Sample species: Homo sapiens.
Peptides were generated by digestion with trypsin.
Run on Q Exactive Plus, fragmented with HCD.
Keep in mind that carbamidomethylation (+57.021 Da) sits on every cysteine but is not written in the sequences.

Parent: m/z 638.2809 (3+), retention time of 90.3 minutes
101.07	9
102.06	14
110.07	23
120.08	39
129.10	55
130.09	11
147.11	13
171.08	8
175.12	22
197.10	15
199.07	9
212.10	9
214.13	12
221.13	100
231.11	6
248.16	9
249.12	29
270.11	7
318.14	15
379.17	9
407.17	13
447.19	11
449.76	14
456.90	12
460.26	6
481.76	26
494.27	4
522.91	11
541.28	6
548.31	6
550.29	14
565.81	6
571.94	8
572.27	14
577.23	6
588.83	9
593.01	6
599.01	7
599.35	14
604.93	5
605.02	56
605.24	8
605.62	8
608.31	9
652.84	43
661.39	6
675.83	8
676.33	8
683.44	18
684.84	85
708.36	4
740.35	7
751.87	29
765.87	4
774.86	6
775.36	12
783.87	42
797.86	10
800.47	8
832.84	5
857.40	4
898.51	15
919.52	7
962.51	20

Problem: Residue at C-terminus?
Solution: The residue is arginine (R).

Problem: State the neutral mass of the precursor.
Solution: Using (m/z − 1.00728) × 3, the mass is 1911.821 Da.

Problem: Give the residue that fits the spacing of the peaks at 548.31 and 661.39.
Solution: The residue matching the gap of 113.08 is leucine or isoleucine (L/I), residue mass 113.08.

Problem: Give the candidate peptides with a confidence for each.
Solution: TFS(+79.97)EPGDHPGM(+15.99)LTSGKR
Match confidence: 99%

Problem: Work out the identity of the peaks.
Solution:
| m/z | ion |
|---|---|
| 221.13 | a2 |
| 684.84 | y13^2 |
| 652.84 | y13-CH4SO^2 |
| 783.87 | y15-H3PO4^2 |
| 120.08 | immonium F |
| 249.12 | b2 |
| 481.76 | y9^2 |
| 110.07 | immonium H |
| 175.12 | y1 |
| 962.51 | y9 |
| 318.14 | b3-H3PO4 |
| 898.51 | y9-CH4SO |
| 449.76 | y9-CH4SO^2 |
| 102.06 | immonium E |
| 550.29 | y10^2 |
| 407.17 | internal PGDH |
| 447.19 | b4-H3PO4 |
| 676.33 | y13-NH3^2 |
| 605.62 | prec-H3PO4^3 |
| 675.83 | y13-H2O^2 |
| 740.35 | y14-H2O^2 |
| 270.11 | internal PGD |
| 548.31 | y5 |
| 661.39 | y6 |
| 541.28 | y10-H2O^2 |
| 231.11 | b2-H2O |
| 857.40 | y16-H3PO4^2 |

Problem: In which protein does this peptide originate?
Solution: Uridine-cytidine kinase 1 (UCK1, Q9HA47), residues 251 to 267.